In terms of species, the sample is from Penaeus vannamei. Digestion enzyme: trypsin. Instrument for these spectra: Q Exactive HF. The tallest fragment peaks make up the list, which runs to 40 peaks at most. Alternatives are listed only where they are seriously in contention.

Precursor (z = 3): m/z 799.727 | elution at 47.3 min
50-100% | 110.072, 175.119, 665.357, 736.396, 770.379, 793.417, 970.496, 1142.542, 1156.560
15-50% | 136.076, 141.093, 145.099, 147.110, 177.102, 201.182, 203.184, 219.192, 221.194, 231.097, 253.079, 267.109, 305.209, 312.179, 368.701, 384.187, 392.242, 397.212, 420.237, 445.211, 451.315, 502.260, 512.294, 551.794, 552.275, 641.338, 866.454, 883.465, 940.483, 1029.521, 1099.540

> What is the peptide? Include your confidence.
[iTRAQ8plex]-SC[Carbamidomethyl]IAGFSDVGESLEETVHR
Conf.: secure

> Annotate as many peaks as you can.
y(1) = 175.119; y(2) = 312.179; y(4) = 512.294; y(5) = 641.338; y(6) = 770.379; y(7) = 883.465; y(8) = 970.496; y(9) = 1099.540; y(10) = 1156.560; b(1) = 392.242; b(2) = 552.275; b(3) = 665.357; b(4) = 736.396; b(5) = 793.417; b(6) = 940.483; b(8) = 1142.542; ET internal = 231.097; H immonium = 110.072

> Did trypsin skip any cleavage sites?
Count: 0.

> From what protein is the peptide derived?
NAD(+) diphosphatase (C7M84_000150, A0A3R7MGI7), residues 219 to 237.

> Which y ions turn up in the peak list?
y1, y2, y4, y5, y6, y7, y8, y9 and y10.